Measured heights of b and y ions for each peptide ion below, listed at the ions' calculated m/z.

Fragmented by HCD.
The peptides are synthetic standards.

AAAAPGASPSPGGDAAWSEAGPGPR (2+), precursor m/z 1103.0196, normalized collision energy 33
1608.740[1.000] y17
1424.655[0.796] y15
214.119[0.738] b3
960.945[0.614] y21²⁺
1098.533[0.524] y11
712.831[0.382] y15²⁺
956.458[0.298] y9
770.379[0.281] y8
554.305[0.239] y6
143.081[0.235] b2
1511.687[0.213] y16
1695.772[0.211] y18
285.156[0.196] b4
1920.883[0.193] y21
439.230[0.185] b6
1327.603[0.168] y14
426.246[0.154] y4
483.267[0.148] y5
804.874[0.147] y17²⁺
1027.496[0.141] y10
1270.581[0.129] y13
175.119[0.106] y1
597.299[0.096] b8
510.267[0.094] b7
1766.809[0.082] y19
1213.560[0.076] y12
683.347[0.070] y7
1823.831[0.056] y20
848.390[0.052] y18²⁺

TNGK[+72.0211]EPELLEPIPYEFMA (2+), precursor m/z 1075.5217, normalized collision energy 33
757.323[1.000] y6
602.278[0.541] b5
1183.584[0.521] b10
941.457[0.450] b8
221.095[0.435] y2
1054.542[0.379] b9
1393.721[0.323] b12
473.235[0.320] b4
273.119[0.195] b3
828.373[0.174] b7
967.459[0.155] y8
368.164[0.088] y3
216.098[0.088] b2
497.206[0.066] y4
1096.502[0.062] y9
699.331[0.054] b6
1280.637[0.054] b11
527.774[0.033] b9²⁺
697.364[0.032] b12²⁺
870.407[0.029] y7
660.270[0.029] y5
1548.766[0.024] y13
939.466[0.019] y15²⁺

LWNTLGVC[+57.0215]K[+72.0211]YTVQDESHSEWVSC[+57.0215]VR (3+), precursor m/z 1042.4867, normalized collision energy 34
300.171[1.000] b2
414.214[0.305] b3
515.261[0.260] b4
175.119[0.260] y1
628.345[0.092] b5
1413.645[0.092] y23²⁺
274.187[0.084] y2
685.367[0.062] b6

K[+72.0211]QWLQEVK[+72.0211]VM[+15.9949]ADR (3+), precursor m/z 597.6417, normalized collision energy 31
175.119[1.000] y1
807.403[0.397] y6
329.182[0.358] b2
607.287[0.309] y5
508.218[0.249] y4
628.345[0.228] b4
290.146[0.223] y2
515.261[0.201] b3
885.446[0.180] b6
361.183[0.169] y3
304.147[0.155] y5²⁺
906.471[0.133] y7
404.205[0.130] y6²⁺
181.095[0.085] y3²⁺
751.390[0.042] b11²⁺
314.676[0.009] b4²⁺
492.761[0.007] b7²⁺

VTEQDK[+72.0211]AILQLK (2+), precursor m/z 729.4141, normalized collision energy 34
201.123[1.000] b2
387.187[0.944] b6²⁺
501.340[0.474] y4
685.461[0.385] y6
147.113[0.379] y1
1000.604[0.336] y8
614.424[0.257] y5
260.197[0.242] y2
388.255[0.219] y3
1128.662[0.212] y9
885.577[0.197] y7
1257.705[0.189] y10
330.166[0.062] b3
573.251[0.056] b5
1358.753[0.048] y11

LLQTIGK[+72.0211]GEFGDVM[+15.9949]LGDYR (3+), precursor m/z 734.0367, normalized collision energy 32
338.182[1.000] y2
770.350[0.552] y6
510.231[0.507] y4
623.315[0.430] y5
175.119[0.402] y1
869.419[0.268] y7
227.175[0.244] b2
456.282[0.243] b4
1188.535[0.165] y10
355.234[0.117] b3
984.445[0.113] y8
1041.467[0.104] y9
987.467[0.085] y17²⁺
453.209[0.081] y3
594.771[0.080] y10²⁺
883.525[0.073] b8
385.679[0.067] y6²⁺
1374.599[0.067] y12
435.213[0.064] y7²⁺
1012.567[0.062] b9
826.503[0.052] b7
227.108[0.048] y3²⁺
626.387[0.033] b6
787.861[0.033] y13²⁺
312.161[0.030] y5²⁺
1159.636[0.030] b10
1216.657[0.030] b11
569.366[0.029] b5
413.755[0.028] b7²⁺
666.346[0.022] b12²⁺
1013.496[0.013] b18²⁺
816.372[0.011] y14²⁺
1331.684[0.010] b12

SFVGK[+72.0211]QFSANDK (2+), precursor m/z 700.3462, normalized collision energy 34
235.108[1.000] b2
1066.516[0.861] y9
681.320[0.494] y6
534.252[0.433] y5
809.379[0.329] y7
1165.585[0.268] y10
376.183[0.240] y3
447.220[0.219] y4
1009.495[0.149] y8
262.140[0.149] y2
147.113[0.117] y1
334.176[0.088] b3
505.251[0.038] y8²⁺
591.314[0.035] b5
719.372[0.032] b6
583.296[0.021] y10²⁺
391.198[0.019] b4
866.441[0.016] b7

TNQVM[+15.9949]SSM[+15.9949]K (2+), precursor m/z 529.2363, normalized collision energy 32
381.180[1.000] y3
615.248[0.863] y5
216.098[0.792] b2
468.212[0.440] y4
344.156[0.370] b3
714.316[0.254] y6
842.375[0.143] y7
294.148[0.110] y2
443.225[0.093] b4
147.113[0.074] y1
421.691[0.038] y7²⁺
956.418[0.021] y8

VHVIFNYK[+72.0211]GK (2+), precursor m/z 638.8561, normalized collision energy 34
237.135[1.000] b2
941.509[0.436] y7
336.203[0.408] b3
1040.578[0.403] y8
828.425[0.246] y6
404.250[0.211] y3
589.322[0.140] y9²⁺
204.134[0.130] y2
567.314[0.119] y4
681.357[0.115] y5
147.113[0.059] y1
449.287[0.040] b4
873.462[0.027] b7
710.398[0.025] b6
596.355[0.019] b5
1177.636[0.013] y9
471.258[0.010] y7²⁺
1073.578[0.007] b8
341.182[0.004] y5²⁺

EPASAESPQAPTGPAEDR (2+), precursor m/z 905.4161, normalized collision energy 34
587.278[1.000] y5
175.119[0.549] y1
842.400[0.524] y8
290.146[0.309] y2
745.348[0.154] y7
1425.661[0.104] y14
1065.485[0.103] b11
419.188[0.086] y3
456.209[0.083] b5
298.140[0.077] b3
490.226[0.067] y4
585.251[0.027] b6

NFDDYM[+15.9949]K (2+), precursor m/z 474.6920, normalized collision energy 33
147.113[1.000] y1
377.146[0.684] b3
294.148[0.285] y2
262.119[0.152] b2

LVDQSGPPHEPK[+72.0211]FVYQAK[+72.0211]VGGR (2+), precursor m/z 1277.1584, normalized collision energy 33
1493.811[1.000] y12
977.513[0.353] y16²⁺
1060.506[0.334] b10
931.463[0.211] b9
1622.854[0.186] y13
289.162[0.176] y3
950.505[0.175] y8
1049.539[0.147] y18²⁺
1049.574[0.147] y9
1196.642[0.135] y10
659.383[0.113] y6
1856.965[0.102] y15
1759.913[0.094] y14
787.442[0.078] y7
928.986[0.074] y15²⁺
588.346[0.066] y5
1006.023[0.063] y17²⁺
175.119[0.062] y1
213.160[0.060] b2
880.460[0.059] y14²⁺
1171.082[0.058] y20²⁺
1396.758[0.050] y11
1113.569[0.047] y19²⁺
1603.812[0.046] b14
1954.018[0.043] y16
1504.743[0.043] b13
388.230[0.040] y4